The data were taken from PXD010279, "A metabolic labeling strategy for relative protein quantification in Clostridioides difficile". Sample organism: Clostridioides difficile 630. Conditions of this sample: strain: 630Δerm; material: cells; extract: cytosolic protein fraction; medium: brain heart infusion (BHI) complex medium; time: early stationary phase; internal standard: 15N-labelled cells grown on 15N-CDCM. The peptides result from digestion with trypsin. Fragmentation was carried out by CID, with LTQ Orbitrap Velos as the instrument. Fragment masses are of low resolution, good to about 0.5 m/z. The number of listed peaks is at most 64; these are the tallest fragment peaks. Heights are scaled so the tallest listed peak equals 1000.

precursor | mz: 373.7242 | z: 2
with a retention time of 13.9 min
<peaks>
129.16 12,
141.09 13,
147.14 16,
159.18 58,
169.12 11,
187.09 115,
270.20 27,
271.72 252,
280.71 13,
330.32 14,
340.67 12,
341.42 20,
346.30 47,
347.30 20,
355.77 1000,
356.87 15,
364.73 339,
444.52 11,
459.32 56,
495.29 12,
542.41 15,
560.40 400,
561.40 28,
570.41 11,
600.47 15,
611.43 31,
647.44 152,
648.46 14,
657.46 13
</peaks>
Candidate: VSTLAQK (prob. 0.99)
Modified residues: none | Explained intensity: 54% | Bonds covered: 4 of 6 | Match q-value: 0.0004 | Protein match: Glycine--tRNA ligase beta subunit (glyS, Q182B8) | Residues: 586-592 | Order not fixed by the main ion series: A5-K7
Assigned peaks:
<peaks>
129.16 12 ?,
141.09 13 ?,
147.14 16 ?,
159.18 58 a2,
169.12 11 ?,
187.09 115 b2,
270.20 27 b3-H2O,
271.72 252 y5-H2O 2+,
280.71 13 ?,
330.32 14 ?,
340.67 12 ?,
341.42 20 ?,
346.30 47 y3,
347.30 20 ?,
355.77 1000 ?,
356.87 15 ?,
364.73 339 precursor-H2O 2+,
444.52 11 ?,
459.32 56 y4,
495.29 12 ?,
542.41 15 ?,
560.40 400 y5,
561.40 28 y5 M+1,
570.41 11 ?,
600.47 15 ?,
611.43 31 ?,
647.44 152 y6,
648.46 14 y6 M+1,
657.46 13 ?
</peaks>